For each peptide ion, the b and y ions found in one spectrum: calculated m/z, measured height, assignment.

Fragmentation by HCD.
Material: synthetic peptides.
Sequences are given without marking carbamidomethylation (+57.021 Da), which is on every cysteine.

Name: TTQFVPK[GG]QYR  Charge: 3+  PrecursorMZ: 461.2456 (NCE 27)
175.1190 | 20 y1
203.1026 | 110 b2
331.1612 | 60 b3
338.1823 | 80 y2
354.6930 | 10 y4²⁺
403.2194 | 999 y5²⁺
452.7536 | 70 y6²⁺
466.2408 | 160 y3
478.2296 | 140 b4
526.2878 | 10 y7²⁺
577.2980 | 30 b5
590.3171 | 10 y8²⁺
640.8409 | 10 y9²⁺
708.3787 | 80 y4
805.4315 | 460 y5
904.4999 | 60 y6
1051.5684 | 20 y7

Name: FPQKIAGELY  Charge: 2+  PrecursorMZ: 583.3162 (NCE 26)
182.0812 | 440 y1
245.1284 | 100 b2
295.1652 | 300 y2
373.1870 | 40 b3
436.2372 | 220 b8²⁺
461.2556 | 20 y8²⁺
481.2293 | 20 y4
492.7793 | 500 b9²⁺
501.2820 | 80 b4
509.7820 | 999 y9²⁺
552.2664 | 20 y5
614.3661 | 100 b5
665.3505 | 20 y6
685.4032 | 120 b6
742.4246 | 40 b7
793.4454 | 80 y7
871.4672 | 559 b8
921.5040 | 160 y8
984.5513 | 420 b9
1018.5568 | 80 y9

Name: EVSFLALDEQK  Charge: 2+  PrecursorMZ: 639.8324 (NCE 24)
147.1128 | 50 y1
229.1183 | 270 b2
275.1714 | 50 y2
316.1503 | 70 b3
404.2140 | 60 y3
408.7267 | 30 y7²⁺
463.2187 | 50 b4
482.2609 | 40 y8²⁺
519.2409 | 290 y4
525.7769 | 60 y9²⁺
576.3028 | 60 b5
632.3250 | 420 y5
647.3399 | 40 b6
703.3621 | 999 y6
760.4240 | 20 b7
816.4462 | 559 y7
963.5146 | 190 y8
1050.5466 | 749 y9

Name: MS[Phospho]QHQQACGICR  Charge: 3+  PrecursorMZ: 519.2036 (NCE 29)
175.1190 | 100 y1
224.6205 | 20 y3²⁺
299.0461 | 30 b2
333.1465 | 140 y5²⁺
335.1496 | 350 y2
346.6147 | 30 b5²⁺
368.6651 | 30 y6²⁺
410.6440 | 70 b6²⁺
446.1626 | 20 b7²⁺
448.2337 | 120 y3
496.7237 | 20 y8²⁺
505.2551 | 839 y4
565.2531 | 240 y9²⁺
665.2858 | 999 y5
712.7816 | 100 y11²⁺
736.3229 | 519 y6
864.3815 | 240 y7
992.4401 | 230 y8

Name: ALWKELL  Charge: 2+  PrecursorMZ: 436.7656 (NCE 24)
132.1019 | 140 y1
185.1284 | 290 b2
245.1860 | 10 y2
344.7050 | 70 y5²⁺
371.2183 | 20 b6²⁺
401.2471 | 110 y6²⁺
499.3027 | 10 b4
502.3235 | 120 y4
628.3453 | 60 b5
688.4028 | 999 y5
741.4294 | 190 b6
801.4869 | 30 y6

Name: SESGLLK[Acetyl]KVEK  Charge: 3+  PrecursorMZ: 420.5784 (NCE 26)
147.1128 | 80 y1
217.0819 | 210 b2
276.1554 | 40 y2
337.2158 | 30 y5²⁺
375.2238 | 40 y3
393.7578 | 100 y6²⁺
450.2999 | 80 y7²⁺
478.8106 | 150 y8²⁺
503.3188 | 70 y4
522.3266 | 999 y9²⁺
586.8479 | 60 y10²⁺
673.4243 | 160 y5
786.5084 | 140 y6
899.5924 | 20 y7

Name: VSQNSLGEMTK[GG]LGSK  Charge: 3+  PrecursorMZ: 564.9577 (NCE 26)
147.1128 | 50 y1
187.1077 | 180 b2
234.1448 | 50 y2
291.1663 | 180 y3
315.1663 | 50 b3
374.2216 | 70 y6²⁺
404.2504 | 160 y4
429.2092 | 20 b4
439.7419 | 80 y7²⁺
516.2413 | 60 b5
532.7739 | 100 y9²⁺
589.3159 | 70 y10²⁺
629.3253 | 20 b6
632.8319 | 100 y11²⁺
646.3882 | 130 y5
686.3468 | 30 b7
689.8534 | 240 y12²⁺
747.4359 | 270 y6
753.8827 | 340 y13²⁺
797.3987 | 999 y14²⁺
815.3893 | 70 b8
878.4764 | 170 y7
1007.5190 | 70 y8
1064.5405 | 290 y9
1177.6245 | 50 y10
1264.6566 | 40 y11
1378.6995 | 30 y12

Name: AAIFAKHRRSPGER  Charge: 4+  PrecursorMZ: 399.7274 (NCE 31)
143.0815 | 70 b2
175.1190 | 90 y1
351.1881 | 10 y6²⁺
398.5585 | 130 y10³⁺
447.5813 | 929 y11³⁺
458.2358 | 20 y4
485.2760 | 999 y12³⁺
497.7681 | 10 y8²⁺
508.9550 | 569 y13³⁺
545.2678 | 20 y5
597.3342 | 20 y10²⁺
670.8683 | 30 y11²⁺

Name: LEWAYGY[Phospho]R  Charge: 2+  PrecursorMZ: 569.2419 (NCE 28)
175.1190 | 50 y1
243.1339 | 390 b2
418.1486 | 40 y2
429.2133 | 170 b3
448.1786 | 170 y6²⁺
475.1701 | 470 y3
500.2504 | 90 b4
638.2334 | 989 y4
709.2705 | 859 y5
895.3499 | 999 y6
1024.3925 | 90 y7

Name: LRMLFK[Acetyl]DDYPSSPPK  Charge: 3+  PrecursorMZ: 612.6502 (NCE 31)
147.1128 | 40 y1
201.1201 | 30 b3²⁺
244.1656 | 120 y2
270.1924 | 40 b2
306.6712 | 220 y6²⁺
341.2183 | 569 y3
388.2029 | 10 y7²⁺
401.2329 | 50 b3
416.2491 | 70 b6²⁺
428.2504 | 110 y4
473.7626 | 30 b7²⁺
514.3170 | 180 b4
515.2824 | 100 y5
531.2761 | 10 b8²⁺
612.3351 | 999 y6
661.3854 | 270 b5
775.3985 | 140 y7
831.4910 | 110 b6
890.4254 | 90 y8
946.5179 | 80 b7
1005.4524 | 150 y9
1061.5448 | 569 b8
1175.5579 | 10 y10
1224.6082 | 130 b9

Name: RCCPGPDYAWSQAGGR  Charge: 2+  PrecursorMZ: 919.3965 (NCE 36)
175.1190 | 210 y1
477.1697 | 158 b3
503.6971 | 105 b8²⁺
575.2896 | 105 y6
631.2439 | 105 b5
761.3689 | 105 y7
843.3236 | 999 b7
995.4694 | 999 y9
1077.4241 | 263 b9
1207.5491 | 105 y11
1263.5034 | 105 b10
1361.6233 | 263 y13

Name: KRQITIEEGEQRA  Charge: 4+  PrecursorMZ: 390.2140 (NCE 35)
187.6110 | 10 y3²⁺
246.1561 | 220 y2
263.6766 | 40 b4²⁺
280.6430 | 10 y5²⁺
285.2033 | 20 b2
314.2005 | 160 b5²⁺
370.7425 | 320 b6²⁺
374.2146 | 999 y3
413.2619 | 40 b3
435.2638 | 190 b7²⁺
499.7851 | 40 b8²⁺
503.2572 | 170 y4
526.3460 | 80 b4
528.2958 | 30 b9²⁺
560.2787 | 210 y5
627.3937 | 110 b5
689.3213 | 30 y6
740.4777 | 50 b6
869.5203 | 20 b7

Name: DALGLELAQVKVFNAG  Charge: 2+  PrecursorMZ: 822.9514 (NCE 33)
147.0764 | 100 y2
187.0713 | 370 b2
261.1194 | 180 y3
300.1554 | 500 b3
357.1768 | 999 b4
408.1878 | 90 y4
470.2609 | 280 b5
507.2562 | 30 y5
569.8270 | 20 b11²⁺
588.3246 | 30 y11²⁺
599.3035 | 360 b6
635.3511 | 490 y6
712.3876 | 170 b7
734.4196 | 260 y7
783.4247 | 120 b8
785.4354 | 20 b15²⁺
862.4781 | 180 y8
911.4833 | 70 b9
933.5153 | 320 y9
1010.5517 | 100 b10
1046.5994 | 160 y10
1138.6466 | 10 b11
1175.6418 | 140 y11
1237.7151 | 90 b12
1288.7260 | 20 y12
1345.7474 | 50 y13
1384.7834 | 20 b13